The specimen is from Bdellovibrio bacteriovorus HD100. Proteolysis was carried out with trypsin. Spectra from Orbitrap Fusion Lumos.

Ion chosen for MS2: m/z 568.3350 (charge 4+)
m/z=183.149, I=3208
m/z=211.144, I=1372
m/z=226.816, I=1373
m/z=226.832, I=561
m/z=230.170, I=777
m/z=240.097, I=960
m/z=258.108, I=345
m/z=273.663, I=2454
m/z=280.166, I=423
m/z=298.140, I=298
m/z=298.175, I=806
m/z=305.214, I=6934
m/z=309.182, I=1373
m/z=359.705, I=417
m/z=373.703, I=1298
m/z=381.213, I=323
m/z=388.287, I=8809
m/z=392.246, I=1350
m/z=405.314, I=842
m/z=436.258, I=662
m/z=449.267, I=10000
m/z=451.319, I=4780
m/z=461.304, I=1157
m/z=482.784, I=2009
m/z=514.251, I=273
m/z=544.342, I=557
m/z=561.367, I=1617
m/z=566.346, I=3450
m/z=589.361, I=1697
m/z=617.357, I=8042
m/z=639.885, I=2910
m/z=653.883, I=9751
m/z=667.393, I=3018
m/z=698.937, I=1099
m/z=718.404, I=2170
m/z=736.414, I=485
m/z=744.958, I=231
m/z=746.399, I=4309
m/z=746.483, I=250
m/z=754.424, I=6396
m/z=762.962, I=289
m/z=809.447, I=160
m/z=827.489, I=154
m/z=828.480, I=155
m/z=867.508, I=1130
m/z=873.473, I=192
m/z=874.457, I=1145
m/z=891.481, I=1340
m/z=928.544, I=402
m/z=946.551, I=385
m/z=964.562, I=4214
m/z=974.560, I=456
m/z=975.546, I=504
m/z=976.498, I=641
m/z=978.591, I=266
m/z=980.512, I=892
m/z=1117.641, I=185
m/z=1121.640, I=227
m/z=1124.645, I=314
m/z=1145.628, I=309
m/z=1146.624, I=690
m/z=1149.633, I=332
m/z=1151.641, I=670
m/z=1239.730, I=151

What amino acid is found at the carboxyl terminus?
Lysine (K)

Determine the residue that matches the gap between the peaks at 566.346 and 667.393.
They sit 101.047 apart, and that matches threonine (T) (residue mass 101.048).

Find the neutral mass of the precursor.
From (m/z − 1.00728) × 4 we get 2269.311 Da.

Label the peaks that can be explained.
  451.319 y1
  566.346 y2
  667.393 y3
  754.424 y4
  867.508 y5
  964.562 y6
  482.784 y6²⁺
  698.937 y7²⁺
  762.962 y8²⁺
  827.489 y9²⁺
  392.246 b1
  449.267 b2
  617.357 b4
  746.399 b5
  874.457 b6
  653.883 b7²⁺
  736.414 y4-H2O
  946.551 y6-H2O
  589.361 a4
  718.404 a5
  183.149 int(PL-CO)
  211.144 int(PL)
  240.097 int(EQ-H2O)
  258.108 int(EQ)
  280.166 int(PLS-H2O)
  298.140 int(PAE)
  298.175 int(PLS)
  514.251 int(PLSTD)
  561.367 int(QK[TMTpro])
  305.214 tag ion

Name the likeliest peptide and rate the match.
[TMTpro]-SGPAEQK[TMTpro]PLSTDK[TMTpro]
Conf.: confident
Runners-up: n/a

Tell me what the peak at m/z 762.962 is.
The m/z 762.962 peak is y8²⁺, meaning the last 8 residues (QKPLSTDK), charge 2+.